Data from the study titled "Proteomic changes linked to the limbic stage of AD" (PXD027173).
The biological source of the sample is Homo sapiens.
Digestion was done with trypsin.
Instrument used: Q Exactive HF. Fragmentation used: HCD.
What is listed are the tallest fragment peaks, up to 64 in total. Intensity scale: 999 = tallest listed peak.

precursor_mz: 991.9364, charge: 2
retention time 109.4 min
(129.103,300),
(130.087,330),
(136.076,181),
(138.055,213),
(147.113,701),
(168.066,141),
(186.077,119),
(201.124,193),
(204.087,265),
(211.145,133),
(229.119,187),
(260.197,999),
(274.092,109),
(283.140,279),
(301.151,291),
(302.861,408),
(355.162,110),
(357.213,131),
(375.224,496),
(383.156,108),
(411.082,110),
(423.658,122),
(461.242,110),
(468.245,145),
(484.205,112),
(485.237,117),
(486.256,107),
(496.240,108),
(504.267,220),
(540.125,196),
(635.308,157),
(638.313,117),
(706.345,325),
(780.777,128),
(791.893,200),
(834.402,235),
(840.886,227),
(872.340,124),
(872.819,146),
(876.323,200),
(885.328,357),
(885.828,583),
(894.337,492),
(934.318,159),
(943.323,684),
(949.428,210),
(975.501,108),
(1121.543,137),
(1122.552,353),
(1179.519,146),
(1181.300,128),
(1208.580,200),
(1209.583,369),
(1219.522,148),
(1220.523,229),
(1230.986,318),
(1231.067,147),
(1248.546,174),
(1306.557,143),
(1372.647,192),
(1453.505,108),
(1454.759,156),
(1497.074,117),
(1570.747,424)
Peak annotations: 129.103: y1-H2O, 130.087: y1-NH3, 147.113: y1, 260.197: y2, 357.213: y3-H2O, 375.224: y3, 486.256: y4-H2O, 504.267: y4, 635.308: y5, 706.345: y6, 834.402: y7, 949.428: y8, 1179.519: y10, 1248.546: y11-H2O
Call: SKDIGSESTEDQAMEDIK
How sure: 90%
Calculated monoisotopic mass: 1981.8786 Da
Mass error: -10.3 ppm
Protein's organism: Bos taurus
Peptide ends: one end was not made by the enzyme
Order taken from the database: S1-S8, T9-E10